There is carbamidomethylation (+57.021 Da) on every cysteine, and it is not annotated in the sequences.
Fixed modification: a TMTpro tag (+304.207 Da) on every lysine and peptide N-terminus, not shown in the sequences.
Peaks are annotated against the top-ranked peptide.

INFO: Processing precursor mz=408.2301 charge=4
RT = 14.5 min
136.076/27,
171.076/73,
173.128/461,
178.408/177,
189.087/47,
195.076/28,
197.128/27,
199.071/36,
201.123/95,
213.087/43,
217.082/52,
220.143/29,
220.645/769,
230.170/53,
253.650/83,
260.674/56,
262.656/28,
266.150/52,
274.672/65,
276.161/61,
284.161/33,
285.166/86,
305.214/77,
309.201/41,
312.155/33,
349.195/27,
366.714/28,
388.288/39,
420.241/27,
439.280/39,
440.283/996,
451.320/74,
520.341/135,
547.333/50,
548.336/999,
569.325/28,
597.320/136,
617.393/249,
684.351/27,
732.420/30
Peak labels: imm Y (136.076), y2++ (260.674), intact tag (305.214), y3++ (309.201), y4++ (366.714), a1 (440.283), y1 (451.320), y2 (520.341), a2 (569.325), b2 (597.320), y3 (617.393), b3 (684.351), y4 (732.420)
Best match: YESLTDPS[-18.0106]K, 90%
Elemental formula: C61[13C]14H118N12[15N]4O23 | Theoretical neutral mass: 1628.8907 Da | Cleavages seen: 6 of 8 | Order taken from the database: Y1-E2, L4-T5

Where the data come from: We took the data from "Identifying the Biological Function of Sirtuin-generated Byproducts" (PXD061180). The sample derives from Homo sapiens. The sample: strain: HCT116; material: cell lysate; extract: soluble fraction after 48-58 °C heat gradient; multiplexed treatments: water control, O-acetyl-ADP-ribose, ADP-ribose, nicotinamide, NAD, AMP (1 mM each). Protein cleavage by trypsin. Tandem mass spectra were obtained on Orbitrap Fusion Lumos by means of HCD fragmentation.